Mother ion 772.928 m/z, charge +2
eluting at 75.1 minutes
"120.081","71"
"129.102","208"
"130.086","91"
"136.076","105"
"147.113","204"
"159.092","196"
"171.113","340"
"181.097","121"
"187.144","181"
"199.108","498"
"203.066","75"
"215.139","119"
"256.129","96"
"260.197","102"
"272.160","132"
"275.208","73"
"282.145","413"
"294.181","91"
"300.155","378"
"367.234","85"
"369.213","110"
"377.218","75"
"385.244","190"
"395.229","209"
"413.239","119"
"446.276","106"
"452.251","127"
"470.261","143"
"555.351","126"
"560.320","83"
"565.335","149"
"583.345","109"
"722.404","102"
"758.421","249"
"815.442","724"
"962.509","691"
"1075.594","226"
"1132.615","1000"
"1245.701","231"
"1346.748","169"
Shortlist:
  TPTIGLFGPTNWIK - 99%
Modified residues: none; Elemental formula: C74H113N17O19; Intensity explained: 94%; Bonds covered: 12 of 13; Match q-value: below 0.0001; Taxon: Sulfurospirillum multivorans; Measured neutral mass: 1543.841 Da
Peak labels:
* 120.081 = immonium F
* 129.102 = y1-H2O
* 130.086 = y1-NH3
* 147.113 = y1
* 159.092 = immonium W
* 171.113 = a2
* 181.097 = b2-H2O
* 187.144 = TI-CO internal
* 199.108 = b2
* 215.139 = TI internal
* 256.129 = GPT internal
* 260.197 = y2
* 272.160 = a3
* 282.145 = b3-H2O
* 300.155 = b3
* 369.213 = PTIG internal
* 385.244 = a4
* 395.229 = b4-H2O
* 413.239 = b4
* 446.276 = y3
* 452.251 = b5-H2O
* 470.261 = b5
* 555.351 = a6
* 560.320 = y4
* 565.335 = b6-H2O
* 583.345 = b6
* 722.404 = y13(2+)
* 758.421 = y6
* 815.442 = y7
* 962.509 = y8
* 1075.594 = y9
* 1132.615 = y10
* 1245.701 = y11
* 1346.748 = y12

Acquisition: The study's record names Sulfurospirillum multivorans and Sulfurospirillum cavolei NBRC 109482. Sample details: material: cells; extract: crude extract, short SDS gel cleanup. The enzyme used for digestion was trypsin. Spectra were acquired by HCD fragmentation; the instrument was Orbitrap Fusion.